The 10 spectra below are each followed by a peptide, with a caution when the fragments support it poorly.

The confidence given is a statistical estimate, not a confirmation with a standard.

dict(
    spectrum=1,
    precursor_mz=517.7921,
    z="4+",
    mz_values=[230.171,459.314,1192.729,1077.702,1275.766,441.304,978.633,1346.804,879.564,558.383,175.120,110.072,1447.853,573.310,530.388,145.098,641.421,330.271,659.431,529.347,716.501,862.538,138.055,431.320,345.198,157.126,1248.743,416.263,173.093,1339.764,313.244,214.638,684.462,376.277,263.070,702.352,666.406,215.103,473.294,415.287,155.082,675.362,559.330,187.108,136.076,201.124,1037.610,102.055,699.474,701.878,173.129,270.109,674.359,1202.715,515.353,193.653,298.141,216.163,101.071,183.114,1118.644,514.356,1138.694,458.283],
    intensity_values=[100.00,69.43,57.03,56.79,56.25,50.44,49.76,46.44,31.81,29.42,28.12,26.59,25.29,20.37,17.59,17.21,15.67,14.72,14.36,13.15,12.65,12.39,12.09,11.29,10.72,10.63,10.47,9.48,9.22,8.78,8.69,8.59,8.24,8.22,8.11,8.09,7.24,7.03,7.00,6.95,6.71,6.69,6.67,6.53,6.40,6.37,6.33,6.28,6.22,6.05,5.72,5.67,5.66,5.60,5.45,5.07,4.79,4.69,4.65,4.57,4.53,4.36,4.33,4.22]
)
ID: [+229.1629]-DLDELDK[+229.1629]DHLQLR (very likely)
Theoretical neutral mass: 2067.1366 Da
Backbone bonds with an ion: 9 of 12
Protein: Nesprin-2 (SYNE2, Q8WXH0)
Species: Homo sapiens
Ion assignments:
m/z 101.071: Imm-Q
m/z 102.055: Imm-E
m/z 110.072: Imm-H
m/z 175.120: y1+
m/z 230.171: intact tag
m/z 345.198: b1+
m/z 416.263: y3+
m/z 458.283: b2+
m/z 529.347: y4+
m/z 573.310: b3+
m/z 666.406: y5+
m/z 674.359: a4+
m/z 701.878: b8++
m/z 702.352: b4+
m/z 1138.694: y7+

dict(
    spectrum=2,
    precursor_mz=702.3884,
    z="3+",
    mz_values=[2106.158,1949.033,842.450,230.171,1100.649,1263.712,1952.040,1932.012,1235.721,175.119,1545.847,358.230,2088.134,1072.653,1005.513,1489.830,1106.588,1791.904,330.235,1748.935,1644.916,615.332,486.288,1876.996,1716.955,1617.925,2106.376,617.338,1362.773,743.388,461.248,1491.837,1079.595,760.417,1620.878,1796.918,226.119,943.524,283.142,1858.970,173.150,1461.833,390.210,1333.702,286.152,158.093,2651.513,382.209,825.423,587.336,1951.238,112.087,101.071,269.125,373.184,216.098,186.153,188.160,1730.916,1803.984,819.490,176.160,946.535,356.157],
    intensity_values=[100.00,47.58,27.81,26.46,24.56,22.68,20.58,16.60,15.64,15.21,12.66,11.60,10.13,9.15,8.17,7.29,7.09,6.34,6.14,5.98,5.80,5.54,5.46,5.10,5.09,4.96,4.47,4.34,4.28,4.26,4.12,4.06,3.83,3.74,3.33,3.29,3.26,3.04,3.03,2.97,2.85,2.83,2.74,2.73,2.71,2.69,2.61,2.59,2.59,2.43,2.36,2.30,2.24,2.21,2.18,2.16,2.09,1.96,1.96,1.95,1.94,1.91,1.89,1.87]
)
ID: [+229.1629]-QQEQK[+229.1629]YPQGVASQR (near certain)
Theoretical neutral mass: 2104.1431 Da
Backbone bonds with an ion: 11 of 13
Protein: Insulin-like growth factor 2 mRNA-binding protein 2 (IGF2BP2, Q9Y6M1)
Species: Homo sapiens
Ion assignments:
m/z 101.071: Imm-Q
m/z 112.087: Imm-R-NH3
m/z 158.093: y1-NH3+
m/z 175.119: y1+
m/z 230.171: intact tag
m/z 283.142: int PQG
m/z 286.152: y2-NH3+
m/z 330.235: a1+
m/z 358.230: b1+
m/z 373.184: y3-NH3+
m/z 382.209: int PQGV
m/z 390.210: y3+
m/z 461.248: y4+
m/z 486.288: b2+
m/z 587.336: a3+
m/z 615.332: b3+
m/z 617.338: y6+
m/z 743.388: b4+
m/z 825.423: y8-NH3+
m/z 842.450: y8+
m/z 1005.513: y9+
m/z 1072.653: a5+
m/z 1100.649: b5+
m/z 1235.721: a6+
m/z 1263.712: b6+
m/z 1362.773: y10+
m/z 1545.847: b9+
m/z 1644.916: b10+
m/z 1730.916: y13-NH3+

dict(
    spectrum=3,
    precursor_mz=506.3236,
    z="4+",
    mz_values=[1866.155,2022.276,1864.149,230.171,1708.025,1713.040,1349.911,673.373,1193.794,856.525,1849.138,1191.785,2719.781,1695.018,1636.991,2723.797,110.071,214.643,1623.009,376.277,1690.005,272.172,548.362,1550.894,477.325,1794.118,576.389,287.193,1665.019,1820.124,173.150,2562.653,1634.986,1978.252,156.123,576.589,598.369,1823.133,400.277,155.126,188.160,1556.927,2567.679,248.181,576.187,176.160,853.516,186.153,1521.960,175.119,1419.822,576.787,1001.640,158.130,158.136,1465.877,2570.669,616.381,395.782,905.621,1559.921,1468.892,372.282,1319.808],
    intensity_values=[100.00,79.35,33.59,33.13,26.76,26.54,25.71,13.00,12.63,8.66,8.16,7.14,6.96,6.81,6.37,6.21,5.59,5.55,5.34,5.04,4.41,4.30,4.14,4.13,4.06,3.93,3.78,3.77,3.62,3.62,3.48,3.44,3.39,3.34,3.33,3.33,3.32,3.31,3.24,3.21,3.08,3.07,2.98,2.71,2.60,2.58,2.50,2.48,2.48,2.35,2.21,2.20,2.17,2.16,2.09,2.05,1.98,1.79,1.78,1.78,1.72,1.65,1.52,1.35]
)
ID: [+229.1629]-GLTGDSK[+229.1629]K[+229.1629]ATK[+229.1629] (very likely)
Theoretical neutral mass: 2021.2656 Da
Backbone bonds with an ion: 8 of 10
Protein: p21-activated protein kinase-interacting protein 1 (PAK1IP1, Q9NWT1)
Species: Homo sapiens
Ion assignments:
m/z 230.171: intact tag
m/z 287.193: b1+
m/z 372.282: a2+
m/z 376.277: y1+
m/z 400.277: b2+
m/z 477.325: y2+
m/z 548.362: y3+
m/z 673.373: b5+
m/z 905.621: y4+
m/z 1349.911: y6+
m/z 1521.960: y8+
m/z 1623.009: y9+
m/z 2022.276: p+

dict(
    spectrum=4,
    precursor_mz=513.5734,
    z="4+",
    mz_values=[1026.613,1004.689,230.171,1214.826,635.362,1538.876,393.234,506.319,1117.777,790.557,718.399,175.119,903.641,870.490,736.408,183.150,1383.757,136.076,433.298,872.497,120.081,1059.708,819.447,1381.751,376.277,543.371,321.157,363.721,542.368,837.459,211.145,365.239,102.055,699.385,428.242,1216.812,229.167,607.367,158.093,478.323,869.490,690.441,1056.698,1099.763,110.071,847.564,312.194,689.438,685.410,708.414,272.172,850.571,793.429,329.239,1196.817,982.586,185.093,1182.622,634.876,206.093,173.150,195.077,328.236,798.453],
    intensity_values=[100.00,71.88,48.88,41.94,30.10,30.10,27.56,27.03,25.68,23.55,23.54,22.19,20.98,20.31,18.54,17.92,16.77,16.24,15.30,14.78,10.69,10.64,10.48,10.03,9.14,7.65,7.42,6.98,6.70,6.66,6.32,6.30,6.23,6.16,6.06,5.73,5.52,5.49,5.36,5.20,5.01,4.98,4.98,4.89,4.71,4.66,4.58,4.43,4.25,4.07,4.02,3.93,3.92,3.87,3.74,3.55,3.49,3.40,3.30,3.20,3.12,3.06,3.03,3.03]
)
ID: [+229.1629]-YIETTPLTIK[+229.1629]GK[+229.1629] (near certain)
Theoretical neutral mass: 2050.2647 Da
Backbone bonds with an ion: 11 of 11
Protein: Zinc finger protein 638 (ZNF638, Q14966)
Species: Homo sapiens
Ion assignments:
m/z 102.055: Imm-E
m/z 136.076: Imm-Y
m/z 183.150: int PL-CO
m/z 211.145: int PL
m/z 230.171: intact tag
m/z 312.194: int TPL
m/z 365.239: a1+
m/z 376.277: y1+
m/z 393.234: b1+
m/z 433.298: y2+
m/z 478.323: a2+
m/z 506.319: b2+
m/z 607.367: a3+
m/z 635.362: b3+
m/z 708.414: a4+
m/z 718.399: b4-H2O+
m/z 736.408: b4+
m/z 790.557: y3+
m/z 819.447: b5-H2O+
m/z 837.459: b5+
m/z 903.641: y4+
m/z 1004.689: y5+
m/z 1099.763: y6-H2O+
m/z 1117.777: y6+
m/z 1196.817: y7-H2O+
m/z 1214.826: y7+

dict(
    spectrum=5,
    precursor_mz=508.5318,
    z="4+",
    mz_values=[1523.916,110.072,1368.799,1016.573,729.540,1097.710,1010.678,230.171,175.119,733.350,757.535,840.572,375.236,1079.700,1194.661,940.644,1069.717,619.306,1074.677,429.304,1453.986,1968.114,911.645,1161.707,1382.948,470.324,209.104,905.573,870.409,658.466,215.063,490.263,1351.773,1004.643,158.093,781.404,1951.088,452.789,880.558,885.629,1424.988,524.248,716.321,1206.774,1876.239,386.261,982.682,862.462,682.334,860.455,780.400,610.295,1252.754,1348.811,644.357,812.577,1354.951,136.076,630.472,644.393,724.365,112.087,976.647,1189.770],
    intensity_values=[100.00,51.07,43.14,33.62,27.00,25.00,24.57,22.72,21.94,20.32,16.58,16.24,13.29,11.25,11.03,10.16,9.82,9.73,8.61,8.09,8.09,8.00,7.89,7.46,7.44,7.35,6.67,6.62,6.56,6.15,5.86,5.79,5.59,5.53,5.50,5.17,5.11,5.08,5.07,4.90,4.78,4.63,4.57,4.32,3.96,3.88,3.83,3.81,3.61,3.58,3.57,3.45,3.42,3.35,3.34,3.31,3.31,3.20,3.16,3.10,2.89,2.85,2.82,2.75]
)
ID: [+229.1629]-AK[+229.1629]VM[+15.9949]VASHNEDTVR (near certain)
Theoretical neutral mass: 2030.0985 Da
Backbone bonds with an ion: 10 of 13
Protein: Proline dehydrogenase 1, mitochondrial (PRODH, O43272)
Species: Homo sapiens
Ion assignments:
m/z 110.072: Imm-H
m/z 112.087: Imm-R-NH3
m/z 158.093: y1-NH3+
m/z 175.119: y1+
m/z 230.171: intact tag
m/z 375.236: y3+
m/z 452.789: b4++
m/z 490.263: y4+
m/z 619.306: y5+
m/z 630.472: a2+
m/z 658.466: b2+
m/z 716.321: y6-NH3+
m/z 729.540: a3+
m/z 733.350: y6+
m/z 757.535: b3+
m/z 840.572: b4-CH4SO+
m/z 870.409: y7+
m/z 1010.678: b6-CH4SO+
m/z 1074.677: b6+
m/z 1097.710: b7-CH4SO+
m/z 1161.707: b7+
m/z 1348.811: b9-CH4SO+

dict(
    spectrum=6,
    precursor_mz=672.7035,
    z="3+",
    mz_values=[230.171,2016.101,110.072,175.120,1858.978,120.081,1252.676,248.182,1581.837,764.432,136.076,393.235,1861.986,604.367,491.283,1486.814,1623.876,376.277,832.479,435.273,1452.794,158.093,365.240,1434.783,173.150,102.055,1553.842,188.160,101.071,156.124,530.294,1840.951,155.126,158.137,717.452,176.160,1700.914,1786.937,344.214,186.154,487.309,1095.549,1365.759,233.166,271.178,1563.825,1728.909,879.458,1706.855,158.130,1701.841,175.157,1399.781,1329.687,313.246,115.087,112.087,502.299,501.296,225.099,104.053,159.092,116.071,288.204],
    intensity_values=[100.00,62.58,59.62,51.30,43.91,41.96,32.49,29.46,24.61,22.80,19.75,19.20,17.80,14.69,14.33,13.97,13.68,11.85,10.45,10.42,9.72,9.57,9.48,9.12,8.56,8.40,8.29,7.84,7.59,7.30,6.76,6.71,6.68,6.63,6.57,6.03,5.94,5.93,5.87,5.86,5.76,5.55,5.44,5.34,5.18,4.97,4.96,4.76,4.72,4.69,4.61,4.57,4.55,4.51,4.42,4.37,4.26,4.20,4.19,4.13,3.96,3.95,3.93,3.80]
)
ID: [+229.1629]-YHSYK[+229.1629]DLSEFLR (near certain)
Theoretical neutral mass: 2015.0882 Da
Backbone bonds with an ion: 10 of 11
Protein: Carboxypeptidase D (CPD, O75976)
Species: Homo sapiens
Ion assignments:
m/z 102.055: Imm-E
m/z 110.072: Imm-H
m/z 112.087: Imm-R-NH3
m/z 120.081: Imm-F
m/z 136.076: Imm-Y
m/z 158.093: y1-NH3+
m/z 175.120: y1+
m/z 225.099: int HS
m/z 230.171: intact tag
m/z 271.178: y2-NH3+
m/z 288.204: y2+
m/z 365.240: a1+
m/z 393.235: b1+
m/z 435.273: y3+
m/z 502.299: a2+
m/z 530.294: b2+
m/z 764.432: y6+
m/z 879.458: y7+
m/z 1252.676: b6+
m/z 1365.759: b7+
m/z 1399.781: y9+
m/z 1434.783: b8-H2O+
m/z 1452.794: b8+
m/z 1486.814: y10+
m/z 1553.842: a9+
m/z 1563.825: b9-H2O+
m/z 1581.837: b9+
m/z 1623.876: y11+
m/z 1700.914: a10+
m/z 1728.909: b10+
m/z 2016.101: p+

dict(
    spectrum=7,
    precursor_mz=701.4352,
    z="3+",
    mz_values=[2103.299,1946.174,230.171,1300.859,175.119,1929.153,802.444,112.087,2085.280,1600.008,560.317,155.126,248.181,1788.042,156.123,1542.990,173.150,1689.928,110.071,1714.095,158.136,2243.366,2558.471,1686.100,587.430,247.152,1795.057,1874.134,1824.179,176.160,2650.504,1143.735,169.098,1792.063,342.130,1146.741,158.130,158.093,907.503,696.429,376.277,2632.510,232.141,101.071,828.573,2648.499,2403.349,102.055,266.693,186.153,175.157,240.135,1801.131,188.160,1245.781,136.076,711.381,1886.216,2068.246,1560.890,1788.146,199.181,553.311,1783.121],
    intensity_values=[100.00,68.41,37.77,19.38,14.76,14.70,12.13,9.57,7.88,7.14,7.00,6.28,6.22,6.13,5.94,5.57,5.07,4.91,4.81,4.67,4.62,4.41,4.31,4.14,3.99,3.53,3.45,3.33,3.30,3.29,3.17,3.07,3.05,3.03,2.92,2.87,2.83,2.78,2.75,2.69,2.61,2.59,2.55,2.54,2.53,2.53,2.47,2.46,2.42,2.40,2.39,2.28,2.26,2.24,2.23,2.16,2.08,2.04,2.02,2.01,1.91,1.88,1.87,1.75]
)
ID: [+229.1629]-K[+229.1629]LQK[+229.1629]DLEGLSQR (near certain)
Theoretical neutral mass: 2101.2828 Da
Backbone bonds with an ion: 6 of 11
Protein: Myosin-9 (MYH9, P35579)
Species: Homo sapiens
Ion assignments:
m/z 101.071: Imm-Q
m/z 102.055: Imm-E
m/z 112.087: Imm-R-NH3
m/z 158.093: y1-NH3+
m/z 175.119: y1+
m/z 230.171: intact tag
m/z 560.317: y5+
m/z 587.430: b1+
m/z 802.444: y7+
m/z 828.573: b3+
m/z 1300.859: b5+
m/z 1542.990: b7+
m/z 1600.008: b8+

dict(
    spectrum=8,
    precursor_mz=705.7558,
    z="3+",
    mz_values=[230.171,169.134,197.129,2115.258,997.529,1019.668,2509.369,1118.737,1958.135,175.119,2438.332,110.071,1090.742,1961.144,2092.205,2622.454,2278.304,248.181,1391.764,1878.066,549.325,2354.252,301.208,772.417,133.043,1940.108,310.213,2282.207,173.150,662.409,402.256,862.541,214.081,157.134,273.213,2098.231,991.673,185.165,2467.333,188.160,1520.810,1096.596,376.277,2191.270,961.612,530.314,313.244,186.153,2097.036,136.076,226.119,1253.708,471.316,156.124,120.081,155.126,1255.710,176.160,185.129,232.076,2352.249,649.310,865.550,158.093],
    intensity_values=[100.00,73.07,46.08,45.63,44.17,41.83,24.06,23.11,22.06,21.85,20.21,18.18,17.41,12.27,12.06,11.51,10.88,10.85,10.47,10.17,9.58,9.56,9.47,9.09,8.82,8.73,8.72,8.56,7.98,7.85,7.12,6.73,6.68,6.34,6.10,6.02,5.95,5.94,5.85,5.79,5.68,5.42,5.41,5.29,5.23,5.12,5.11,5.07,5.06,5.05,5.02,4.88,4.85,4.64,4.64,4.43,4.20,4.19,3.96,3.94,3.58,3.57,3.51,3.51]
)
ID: [+229.1629]-AEGYFISILQHLLLIR (toss-up)
Ion assignments:
m/z 110.071: Imm-H
m/z 120.081: Imm-F
m/z 136.076: Imm-Y
m/z 158.093: y1-NH3+
m/z 175.119: y1+
m/z 230.171: intact tag
m/z 273.213: a1+
m/z 301.208: b1+
m/z 402.256: a2+
m/z 997.529: b7+
m/z 1118.737: y9+
m/z 2115.258: p+

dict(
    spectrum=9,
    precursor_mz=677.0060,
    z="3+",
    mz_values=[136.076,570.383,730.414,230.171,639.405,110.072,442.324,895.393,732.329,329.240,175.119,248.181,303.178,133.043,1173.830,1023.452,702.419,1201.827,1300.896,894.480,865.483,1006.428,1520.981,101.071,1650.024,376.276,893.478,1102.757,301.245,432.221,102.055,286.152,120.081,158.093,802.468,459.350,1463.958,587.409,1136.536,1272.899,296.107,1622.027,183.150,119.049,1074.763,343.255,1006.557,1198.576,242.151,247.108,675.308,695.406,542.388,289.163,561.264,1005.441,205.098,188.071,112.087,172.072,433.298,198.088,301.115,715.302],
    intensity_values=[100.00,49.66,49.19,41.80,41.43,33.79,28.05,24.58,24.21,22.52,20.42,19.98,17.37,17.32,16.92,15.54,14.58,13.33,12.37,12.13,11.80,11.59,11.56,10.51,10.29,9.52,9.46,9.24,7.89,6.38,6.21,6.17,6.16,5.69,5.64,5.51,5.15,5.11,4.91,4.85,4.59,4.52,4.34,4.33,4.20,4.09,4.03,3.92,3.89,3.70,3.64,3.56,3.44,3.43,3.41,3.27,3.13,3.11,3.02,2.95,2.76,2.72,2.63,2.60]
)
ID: [+229.1629]-VIQC[+57.0215]YIQYGNEEQR (near certain)
Theoretical neutral mass: 2027.9938 Da
Backbone bonds with an ion: 13 of 13
Protein: Pumilio homolog 3 (PUM3, Q15397)
Species: Homo sapiens
Ion assignments:
m/z 101.071: Imm-Q
m/z 102.055: Imm-E
m/z 112.087: Imm-R-NH3
m/z 133.043: Imm-C(cam)
m/z 136.076: Imm-Y
m/z 158.093: y1-NH3+
m/z 172.072: int GN
m/z 175.119: y1+
m/z 230.171: intact tag
m/z 242.151: int IQ
m/z 286.152: y2-NH3+
m/z 301.115: int GNE
m/z 301.245: a1+
m/z 303.178: y2+
m/z 329.240: b1+
m/z 432.221: y3+
m/z 442.324: b2+
m/z 542.388: a3+
m/z 561.264: y4+
m/z 570.383: b3+
m/z 675.308: y5+
m/z 702.419: a4+
m/z 715.302: y6-NH3+
m/z 730.414: b4+
m/z 732.329: y6+
m/z 865.483: a5+
m/z 893.478: b5+
m/z 895.393: y7+
m/z 1005.441: y8-H2O+
m/z 1006.428: y8-NH3+
m/z 1006.557: b6+
m/z 1023.452: y8+
m/z 1136.536: y9+

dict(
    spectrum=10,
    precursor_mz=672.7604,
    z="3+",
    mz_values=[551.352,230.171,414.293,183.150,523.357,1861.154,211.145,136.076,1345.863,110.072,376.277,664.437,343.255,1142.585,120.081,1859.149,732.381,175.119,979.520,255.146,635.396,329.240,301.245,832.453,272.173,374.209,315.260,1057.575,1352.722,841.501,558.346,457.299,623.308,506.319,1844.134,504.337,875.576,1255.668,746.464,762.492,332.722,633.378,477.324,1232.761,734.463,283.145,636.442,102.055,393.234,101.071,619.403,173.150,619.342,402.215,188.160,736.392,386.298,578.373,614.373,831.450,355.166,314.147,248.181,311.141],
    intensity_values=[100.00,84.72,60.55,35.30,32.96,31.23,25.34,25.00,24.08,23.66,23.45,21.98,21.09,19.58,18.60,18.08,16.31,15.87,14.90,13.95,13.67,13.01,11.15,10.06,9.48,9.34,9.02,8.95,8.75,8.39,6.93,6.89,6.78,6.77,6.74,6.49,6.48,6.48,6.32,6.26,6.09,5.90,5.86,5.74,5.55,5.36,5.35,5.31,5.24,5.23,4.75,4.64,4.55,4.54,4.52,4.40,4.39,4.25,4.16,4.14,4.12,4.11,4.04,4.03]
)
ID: [+229.1629]-VQTILEK[+229.1629]LEQK[+229.1629] (very likely)
Theoretical neutral mass: 2015.2599 Da
Backbone bonds with an ion: 9 of 10
Protein: BAG family molecular chaperone regulator 3 (BAG3, O95817)
Species: Homo sapiens
Ion assignments:
m/z 101.071: Imm-Q
m/z 102.055: Imm-E
m/z 230.171: intact tag
m/z 301.245: a1+
m/z 329.240: b1+
m/z 376.277: y1+
m/z 457.299: b2+
m/z 504.337: y2+
m/z 558.346: b3+
m/z 633.378: y3+
m/z 746.464: y4+
m/z 1232.761: y6+
m/z 1345.863: y7+

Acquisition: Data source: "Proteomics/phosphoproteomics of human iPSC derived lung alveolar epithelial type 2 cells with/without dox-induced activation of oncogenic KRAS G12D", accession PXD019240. Species sampled: Homo sapiens. Protease used: trypsin. These spectra were measured on Q Exactive HF-X. Multiply charged fragments may be listed at their singly charged m/z, since the data were charge-deconvoluted.